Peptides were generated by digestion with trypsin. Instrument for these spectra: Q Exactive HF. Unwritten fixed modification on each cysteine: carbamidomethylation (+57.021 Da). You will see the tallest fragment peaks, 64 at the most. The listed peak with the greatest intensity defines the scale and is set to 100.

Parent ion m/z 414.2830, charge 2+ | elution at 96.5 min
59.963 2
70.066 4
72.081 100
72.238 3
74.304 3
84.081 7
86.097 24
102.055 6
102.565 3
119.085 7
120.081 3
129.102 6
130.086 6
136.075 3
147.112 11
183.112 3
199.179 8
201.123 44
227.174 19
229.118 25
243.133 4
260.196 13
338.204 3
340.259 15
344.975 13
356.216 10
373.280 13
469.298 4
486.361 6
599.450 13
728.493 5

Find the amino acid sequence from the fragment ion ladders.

Precursor record: m/z 414.2830 | charge 2+ | neutral mass 826.551 Da.

y fragments, read from the C-terminus, starting with one water and one proton (19.018):
y1 147.112: +128.094 = K
y2 260.196: +113.084 = L/I
y3 373.280: +113.084 = L/I
y4 486.361: +113.081 = L/I
y5 599.450: +113.089 = L/I
y6 728.493: +129.043 = E
The last y ion falls 99.07 short of MH+, which corresponds to V

Matched peptide: VELLLLK. Calculated mass: 826.553 Da. Caveat: nothing in these steps tells L from I.

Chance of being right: 99%
Interpreted peaks:
imm(V) 72.08
imm(K-17) 84.08
imm(L/I) 86.10
imm(E) 102.06
y1-18 129.10
y1-17 130.09
y1 147.11
internal-LL-28 199.18
a2 201.12
internal-LL 227.17
b2 229.12
internal-EL 243.13
y2 260.20
internal-ELL-18 338.20
internal-LLL 340.26
internal-ELL 356.22
y3 373.28
internal-ELLL 469.30
y4 486.36
y5 599.45
y6 728.49